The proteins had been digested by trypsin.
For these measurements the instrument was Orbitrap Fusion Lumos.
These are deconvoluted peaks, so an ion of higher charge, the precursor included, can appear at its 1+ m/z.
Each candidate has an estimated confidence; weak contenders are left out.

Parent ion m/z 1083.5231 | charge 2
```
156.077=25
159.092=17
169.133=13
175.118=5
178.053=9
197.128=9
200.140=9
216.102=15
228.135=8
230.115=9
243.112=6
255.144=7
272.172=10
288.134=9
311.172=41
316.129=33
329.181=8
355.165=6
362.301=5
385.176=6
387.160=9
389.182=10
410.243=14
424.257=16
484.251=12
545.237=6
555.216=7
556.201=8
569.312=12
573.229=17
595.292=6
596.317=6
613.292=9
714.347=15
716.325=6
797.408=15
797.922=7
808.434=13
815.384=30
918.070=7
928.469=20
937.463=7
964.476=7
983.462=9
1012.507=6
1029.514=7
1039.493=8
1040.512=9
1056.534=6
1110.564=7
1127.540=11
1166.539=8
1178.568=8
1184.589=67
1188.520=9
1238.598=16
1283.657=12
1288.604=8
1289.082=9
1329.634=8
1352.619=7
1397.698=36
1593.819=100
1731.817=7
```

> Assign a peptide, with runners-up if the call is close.
WEAGEPVNVGAQLTTETQVH - 99%

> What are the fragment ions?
{"1593.819": "y15", "1184.589": "y11", "311.172": "internal PVN", "1397.698": "y13", "316.129": "b2", "815.384": "y7", "156.077": "y1", "928.469": "y8", "159.092": "imm(W)", "573.229": "b5", "797.408": "y15++", "714.347": "y6", "169.133": "internal PV-CO", "1283.657": "y12", "484.251": "y4", "387.160": "b3", "230.115": "internal TQ", "288.134": "a2", "197.128": "internal PV", "200.140": "internal QV-CO", "613.292": "y5", "329.181": "internal TQV", "228.135": "internal QV", "1039.493": "b10", "255.144": "y2", "555.216": "b5-H2O", "1056.534": "y9", "545.237": "a5"}

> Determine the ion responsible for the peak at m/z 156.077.
At m/z 156.077 the ion is y1, which denotes the last residue (H), charge 1+.

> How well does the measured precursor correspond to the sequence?
Theory gives m/z 1083.5267; the error is then -3.4 ppm.

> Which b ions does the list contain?
b2, b3, b5 and b10.